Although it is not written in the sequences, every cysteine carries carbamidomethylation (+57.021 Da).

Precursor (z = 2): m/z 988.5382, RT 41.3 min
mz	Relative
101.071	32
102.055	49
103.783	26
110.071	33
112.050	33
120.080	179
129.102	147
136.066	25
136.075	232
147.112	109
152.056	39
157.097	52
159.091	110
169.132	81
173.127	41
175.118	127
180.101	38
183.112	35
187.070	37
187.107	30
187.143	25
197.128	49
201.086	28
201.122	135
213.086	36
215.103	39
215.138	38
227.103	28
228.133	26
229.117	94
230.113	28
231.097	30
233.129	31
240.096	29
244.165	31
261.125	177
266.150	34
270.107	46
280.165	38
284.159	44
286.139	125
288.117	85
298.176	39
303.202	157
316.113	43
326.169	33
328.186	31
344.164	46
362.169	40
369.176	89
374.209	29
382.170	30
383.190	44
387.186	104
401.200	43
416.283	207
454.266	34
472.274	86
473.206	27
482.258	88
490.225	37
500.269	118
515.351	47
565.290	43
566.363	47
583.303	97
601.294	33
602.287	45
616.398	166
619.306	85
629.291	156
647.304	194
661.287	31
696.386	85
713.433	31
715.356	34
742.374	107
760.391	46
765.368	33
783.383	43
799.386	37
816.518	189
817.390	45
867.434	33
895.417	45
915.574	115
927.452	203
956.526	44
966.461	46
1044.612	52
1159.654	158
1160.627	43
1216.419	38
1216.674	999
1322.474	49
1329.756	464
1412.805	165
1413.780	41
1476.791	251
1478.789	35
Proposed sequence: VGETLM[+15.9949]IGDEVTVTVLGVK - 0.99
Modifications: oxidation on M6
Chemical formula: C86H150N20O30S
Explained intensity: 66%
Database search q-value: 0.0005
Source protein: Translational regulator CsrA (csrA, Q9KUH3)
Protein positions: 8-26
Organism: Vibrio cholerae
Order not shown by the fragments: V1-G2, T12-V13, G17-V18
Peak labels: y12 = 1216.674; y13 = 1329.756; y14 = 1476.791; y4 = 416.283; b6 = 647.304; y8 = 816.518; internal-LM[+15.9949] = 261.125; y6 = 616.398; y11 = 1159.654; y3 = 303.202; b6-H2O = 629.291; a2 = 129.102; internal-VT = 201.122; b3 = 286.139; b5 = 500.269; y9 = 915.574; y1 = 147.112; b7-H2O = 742.374; b4 = 387.186; b6-CH4SO = 583.303; internal-EV = 229.117; b4-H2O = 369.176; b5-H2O = 482.258; a5 = 472.274; internal-GET = 288.117; b7-CH4SO = 696.386; a6 = 619.306; b2 = 157.097; y10 = 1044.612; imm(E) = 102.055; internal-TL-H2O = 197.128; y5 = 515.351; internal-GET-H2O = 270.107; b7 = 760.391; parent-CH4SO^2 = 956.526; internal-GETL = 401.200; internal-VT-CO = 173.127; internal-TL = 215.138; internal-GE = 187.070; internal-ET-H2O = 213.086; internal-VT-H2O = 183.112; internal-LM[+15.9949]-CO = 233.129; internal-ET = 231.097; internal-LM[+15.9949]I = 374.209; internal-TL-CO = 187.143

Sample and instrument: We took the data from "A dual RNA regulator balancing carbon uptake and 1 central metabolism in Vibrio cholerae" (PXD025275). Source organism: Vibrio cholerae O1 biovar El Tor str. N16961. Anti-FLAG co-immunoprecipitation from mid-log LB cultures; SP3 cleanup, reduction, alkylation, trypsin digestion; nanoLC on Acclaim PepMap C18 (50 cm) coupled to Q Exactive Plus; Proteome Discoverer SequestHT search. Experimental condition: material: cell lysate immunoprecipitate; genotype: wild type with SPA-tagged vcdP over-expression plasmid; treatment: anti-FLAG pull-down; medium: LB; time: mid-log phase. Digestion enzyme: trypsin. Note that the data were acquired on Q Exactive Plus with HCD fragmentation.